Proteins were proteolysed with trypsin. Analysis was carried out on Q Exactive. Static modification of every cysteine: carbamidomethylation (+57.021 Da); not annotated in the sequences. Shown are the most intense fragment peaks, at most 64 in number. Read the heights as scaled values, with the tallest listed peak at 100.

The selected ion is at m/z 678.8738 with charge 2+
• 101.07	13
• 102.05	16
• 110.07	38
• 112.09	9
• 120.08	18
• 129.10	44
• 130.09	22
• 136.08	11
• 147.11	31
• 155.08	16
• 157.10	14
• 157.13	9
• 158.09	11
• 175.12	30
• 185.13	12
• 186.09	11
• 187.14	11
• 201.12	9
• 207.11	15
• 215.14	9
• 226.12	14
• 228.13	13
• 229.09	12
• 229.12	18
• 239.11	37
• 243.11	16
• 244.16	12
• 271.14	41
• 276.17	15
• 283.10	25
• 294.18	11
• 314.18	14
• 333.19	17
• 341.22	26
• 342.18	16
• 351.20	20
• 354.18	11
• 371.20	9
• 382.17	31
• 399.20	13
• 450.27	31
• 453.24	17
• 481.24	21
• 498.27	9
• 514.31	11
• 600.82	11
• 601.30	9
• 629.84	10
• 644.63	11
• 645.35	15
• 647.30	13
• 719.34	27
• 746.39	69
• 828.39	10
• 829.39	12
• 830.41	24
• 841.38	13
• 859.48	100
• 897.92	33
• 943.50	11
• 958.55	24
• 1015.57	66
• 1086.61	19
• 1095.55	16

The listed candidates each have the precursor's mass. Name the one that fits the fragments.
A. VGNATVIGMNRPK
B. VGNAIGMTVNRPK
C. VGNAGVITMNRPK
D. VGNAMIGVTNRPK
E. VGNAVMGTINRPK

C

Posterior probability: 0.99
Peak annotations: 112.09 (imm(R-NH3)) | 129.10 (a2) | 130.09 (y1-NH3) | 147.11 (y1) | 157.10 (b2) | 158.09 (internal-NA-CO) | 186.09 (internal-NA) | 187.14 (internal-IT-CO) | 215.14 (internal-IT) | 228.13 (internal-AGV) | 243.11 (internal-GNA) | 244.16 (y2) | 271.14 (b3) | 314.18 (a4) | 341.22 (internal-AGVI) | 342.18 (b4) | 371.20 (a5) | 382.17 (b5-NH3) | 399.20 (b5) | 481.24 (b6-NH3) | 498.27 (b6) | 514.31 (y4) | 600.82 (y11^2) | 645.35 (y5) | 746.39 (y6) | 859.48 (y7) | 958.55 (y8) | 1015.57 (y9) | 1086.61 (y10)
Probably co-isolated: GPAGELGATGPTGNR (2+, m/z 677.84): 155.08 (b2) | 175.12 (y1) | 226.12 (b3) | 601.30 (y6) | 830.41 (y9) | 943.50 (y10)